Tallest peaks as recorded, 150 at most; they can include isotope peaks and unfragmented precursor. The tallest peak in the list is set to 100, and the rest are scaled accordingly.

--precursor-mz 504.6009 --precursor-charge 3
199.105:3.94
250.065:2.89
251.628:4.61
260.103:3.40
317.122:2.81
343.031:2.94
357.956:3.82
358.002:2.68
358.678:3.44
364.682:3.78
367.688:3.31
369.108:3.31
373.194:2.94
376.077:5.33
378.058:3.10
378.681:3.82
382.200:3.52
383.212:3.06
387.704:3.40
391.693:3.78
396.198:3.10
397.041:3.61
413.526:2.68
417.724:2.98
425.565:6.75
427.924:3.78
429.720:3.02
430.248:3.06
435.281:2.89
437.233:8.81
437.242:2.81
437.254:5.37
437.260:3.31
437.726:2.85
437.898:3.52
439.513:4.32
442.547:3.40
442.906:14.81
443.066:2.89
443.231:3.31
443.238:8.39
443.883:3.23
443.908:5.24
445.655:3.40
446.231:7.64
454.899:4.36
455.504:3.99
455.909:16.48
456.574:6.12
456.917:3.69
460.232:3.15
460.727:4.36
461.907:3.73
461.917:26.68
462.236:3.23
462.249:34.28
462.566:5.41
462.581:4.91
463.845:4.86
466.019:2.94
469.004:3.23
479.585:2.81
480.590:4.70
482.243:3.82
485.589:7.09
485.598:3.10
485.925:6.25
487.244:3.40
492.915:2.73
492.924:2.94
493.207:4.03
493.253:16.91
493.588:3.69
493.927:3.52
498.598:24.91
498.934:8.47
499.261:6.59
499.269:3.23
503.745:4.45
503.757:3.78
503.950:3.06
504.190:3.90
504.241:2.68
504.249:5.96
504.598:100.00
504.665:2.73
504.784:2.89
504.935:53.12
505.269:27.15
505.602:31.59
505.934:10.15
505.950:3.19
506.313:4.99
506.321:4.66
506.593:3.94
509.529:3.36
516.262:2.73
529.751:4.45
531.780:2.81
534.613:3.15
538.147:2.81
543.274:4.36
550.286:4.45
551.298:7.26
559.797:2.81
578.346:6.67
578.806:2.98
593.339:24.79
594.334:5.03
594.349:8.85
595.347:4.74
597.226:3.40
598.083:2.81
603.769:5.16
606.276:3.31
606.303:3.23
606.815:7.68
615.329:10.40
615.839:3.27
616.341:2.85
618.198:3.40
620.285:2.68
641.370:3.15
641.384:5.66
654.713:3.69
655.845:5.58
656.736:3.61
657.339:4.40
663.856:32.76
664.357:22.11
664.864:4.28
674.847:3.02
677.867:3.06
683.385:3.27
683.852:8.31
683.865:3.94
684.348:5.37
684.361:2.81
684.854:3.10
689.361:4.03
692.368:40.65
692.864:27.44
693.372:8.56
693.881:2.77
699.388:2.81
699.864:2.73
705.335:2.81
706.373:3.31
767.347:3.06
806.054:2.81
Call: GAGPGARQSHSALFR, probability 99%
Elemental formula: C64H102N24O19 | Calculated monoisotopic mass: 1510.7753 Da | Precursor error: +3.7 ppm | Explained intensity: 54% | Bonds covered: 8 of 14 | Species: Mus musculus | Residues the ladder does not order: G5-A6, R7-S9, A12-R15
Fragment annotation: 391.693 -> b9++, 442.906 -> y12+++, 443.238 -> internal ARQS, 460.232 -> b10++, 461.917 -> y13+++, 462.249 -> y13+++ isotope, 462.581 -> y13+++ 2nd isotope, 485.589 -> y14+++, 485.925 -> y14+++ isotope, 498.598 -> precursor-H2O+++, 498.934 -> precursor-H2O+++ isotope, 499.269 -> precursor-H2O+++ 2nd isotope, 504.598 -> precursor+++, 504.935 -> precursor+++ isotope, 505.269 -> precursor+++ 2nd isotope, 505.602 -> precursor+++ 3rd isotope, 506.313 -> y4, 551.298 -> y9++, 593.339 -> y5, 606.815 -> y11-NH3++, 615.329 -> y11++, 663.856 -> y12++, 664.357 -> y12++ isotope, 664.864 -> y12++ 2nd isotope, 683.852 -> y13-NH3++, 684.348 -> y13-NH3++ isotope, 684.854 -> y13-NH3++ 2nd isotope, 692.368 -> y13++, 692.864 -> y13++ isotope, 693.372 -> y13++ 2nd isotope

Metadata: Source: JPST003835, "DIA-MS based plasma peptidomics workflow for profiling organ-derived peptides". Species: Mus musculus. Experimental condition: material: kidney; extract: endogenous peptide extract. Digestion enzyme: none used. What were the spectra measured on? timsTOF HT.